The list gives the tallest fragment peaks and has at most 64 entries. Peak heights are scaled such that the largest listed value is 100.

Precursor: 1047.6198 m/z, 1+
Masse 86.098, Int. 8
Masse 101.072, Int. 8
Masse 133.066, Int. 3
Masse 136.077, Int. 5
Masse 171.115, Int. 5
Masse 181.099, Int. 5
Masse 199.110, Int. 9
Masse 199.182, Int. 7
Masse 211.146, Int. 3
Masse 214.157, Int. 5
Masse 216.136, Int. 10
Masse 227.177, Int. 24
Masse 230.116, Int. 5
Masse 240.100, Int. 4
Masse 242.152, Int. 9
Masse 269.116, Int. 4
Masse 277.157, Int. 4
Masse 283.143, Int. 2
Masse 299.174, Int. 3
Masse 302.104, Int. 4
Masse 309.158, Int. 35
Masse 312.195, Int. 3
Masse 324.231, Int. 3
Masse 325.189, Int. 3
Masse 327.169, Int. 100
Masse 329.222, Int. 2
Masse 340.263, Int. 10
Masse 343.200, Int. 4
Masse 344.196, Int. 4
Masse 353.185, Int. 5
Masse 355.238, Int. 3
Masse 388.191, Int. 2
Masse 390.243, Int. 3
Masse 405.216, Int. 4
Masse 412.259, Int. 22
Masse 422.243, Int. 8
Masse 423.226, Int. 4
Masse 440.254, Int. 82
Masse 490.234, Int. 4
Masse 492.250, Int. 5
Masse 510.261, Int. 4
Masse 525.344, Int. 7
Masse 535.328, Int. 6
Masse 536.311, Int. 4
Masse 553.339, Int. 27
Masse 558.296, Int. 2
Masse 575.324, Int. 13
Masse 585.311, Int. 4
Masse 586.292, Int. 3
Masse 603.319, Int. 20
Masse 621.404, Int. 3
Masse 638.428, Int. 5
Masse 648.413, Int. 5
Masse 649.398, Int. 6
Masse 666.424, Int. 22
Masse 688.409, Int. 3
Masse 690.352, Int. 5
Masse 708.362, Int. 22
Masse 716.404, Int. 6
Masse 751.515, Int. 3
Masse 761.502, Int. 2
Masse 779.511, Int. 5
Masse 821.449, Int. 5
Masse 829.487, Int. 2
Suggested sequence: LLLPTQIYS
Confidence: very strong
Other contenders: none
Elemental formula: C50H82N10O14; Calculated mass: 1046.6012 Da; Error: +10.8 ppm; Share of listed intensity explained: 66%; Cleavages seen: 5 of 8; From protein: Signal transducer CD24 (CD24, P25063); Position in protein: 18-26; Observed mass: 1046.613 Da; Residues the ladder does not order: P4-T5, Y8-S9
Ion assignments:
Masse 86.098, Int. 8 <immonium L/I>
Masse 101.072, Int. 8 <immonium Q>
Masse 133.066, Int. 3 <unassigned>
Masse 136.077, Int. 5 <immonium Y>
Masse 171.115, Int. 5 <unassigned>
Masse 181.099, Int. 5 <unassigned>
Masse 199.110, Int. 9 <unassigned>
Masse 199.182, Int. 7 <a2>
Masse 211.146, Int. 3 <unassigned>
Masse 214.157, Int. 5 <unassigned>
Masse 216.136, Int. 10 <unassigned>
Masse 227.177, Int. 24 <b2>
Masse 230.116, Int. 5 <unassigned>
Masse 240.100, Int. 4 <unassigned>
Masse 242.152, Int. 9 <unassigned>
Masse 269.116, Int. 4 <y2>
Masse 277.157, Int. 4 <unassigned>
Masse 283.143, Int. 2 <unassigned>
Masse 299.174, Int. 3 <unassigned>
Masse 302.104, Int. 4 <unassigned>
Masse 309.158, Int. 35 <int PTQ-H2O>
Masse 312.195, Int. 3 <int LPT>
Masse 324.231, Int. 3 <int LLP>
Masse 325.189, Int. 3 <int TQI-H2O>
Masse 327.169, Int. 100 <int PTQ>
Masse 329.222, Int. 2 <unassigned>
Masse 340.263, Int. 10 <b3>
Masse 343.200, Int. 4 <int TQI>
Masse 344.196, Int. 4 <unassigned>
Masse 353.185, Int. 5 <unassigned>
Masse 355.238, Int. 3 <unassigned>
Masse 388.191, Int. 2 <unassigned>
Masse 390.243, Int. 3 <unassigned>
Masse 405.216, Int. 4 <int QIY>
Masse 412.259, Int. 22 <unassigned>
Masse 422.243, Int. 8 <unassigned>
Masse 423.226, Int. 4 <unassigned>
Masse 440.254, Int. 82 <int LPTQ>
Masse 490.234, Int. 4 <unassigned>
Masse 492.250, Int. 5 <y4-H2O>
Masse 510.261, Int. 4 <y4>
Masse 525.344, Int. 7 <unassigned>
Masse 535.328, Int. 6 <unassigned>
Masse 536.311, Int. 4 <unassigned>
Masse 553.339, Int. 27 <unassigned>
Masse 558.296, Int. 2 <unassigned>
Masse 575.324, Int. 13 <unassigned>
Masse 585.311, Int. 4 <unassigned>
Masse 586.292, Int. 3 <unassigned>
Masse 603.319, Int. 20 <int PTQIY>
Masse 621.404, Int. 3 <unassigned>
Masse 638.428, Int. 5 <a6>
Masse 648.413, Int. 5 <b6-H2O>
Masse 649.398, Int. 6 <b6-NH3>
Masse 666.424, Int. 22 <b6>
Masse 688.409, Int. 3 <unassigned>
Masse 690.352, Int. 5 <y6-H2O>
Masse 708.362, Int. 22 <y6>
Masse 716.404, Int. 6 <unassigned>
Masse 751.515, Int. 3 <a7>
Masse 761.502, Int. 2 <b7-H2O>
Masse 779.511, Int. 5 <b7>
Masse 821.449, Int. 5 <y7>
Masse 829.487, Int. 2 <unassigned>

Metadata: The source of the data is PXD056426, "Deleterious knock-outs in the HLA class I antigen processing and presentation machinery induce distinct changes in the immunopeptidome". The sample material stems from Homo sapiens. No protease was added before measurement. Instrument and fragmentation method: Q Exactive HF, HCD.